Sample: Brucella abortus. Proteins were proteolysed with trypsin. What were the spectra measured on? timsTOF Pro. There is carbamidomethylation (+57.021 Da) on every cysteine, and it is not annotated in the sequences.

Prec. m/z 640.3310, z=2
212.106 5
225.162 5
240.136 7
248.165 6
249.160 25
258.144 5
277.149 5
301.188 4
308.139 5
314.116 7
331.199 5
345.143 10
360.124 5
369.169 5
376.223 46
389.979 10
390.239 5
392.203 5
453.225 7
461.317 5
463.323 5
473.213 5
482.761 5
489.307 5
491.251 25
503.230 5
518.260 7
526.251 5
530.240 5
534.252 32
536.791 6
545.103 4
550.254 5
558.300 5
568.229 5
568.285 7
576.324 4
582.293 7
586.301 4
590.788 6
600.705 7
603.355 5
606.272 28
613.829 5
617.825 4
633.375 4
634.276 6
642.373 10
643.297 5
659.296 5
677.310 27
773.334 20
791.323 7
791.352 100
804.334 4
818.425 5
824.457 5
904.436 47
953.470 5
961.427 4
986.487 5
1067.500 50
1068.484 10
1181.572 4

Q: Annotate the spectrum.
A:
* 606.272 = y6
* 677.310 = y7
* 791.352 = y8
* 904.436 = y9
* 1067.500 = y10
* 534.252 = y10^2
* 376.223 = b3
* 489.307 = b4
* 603.355 = b5
* 301.188 = y3-H2O
* 659.296 = y7-H2O
* 345.143 = internal-GDAT
* 390.239 = internal-LYL

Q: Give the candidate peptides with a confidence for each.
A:
1) VLYLNADGDATK: very strong

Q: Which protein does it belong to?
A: Hypothetical sugar ABC transporter periplasmic sugar-binding protein (BruAb2_0915, Q576Y3), residues 63 to 74.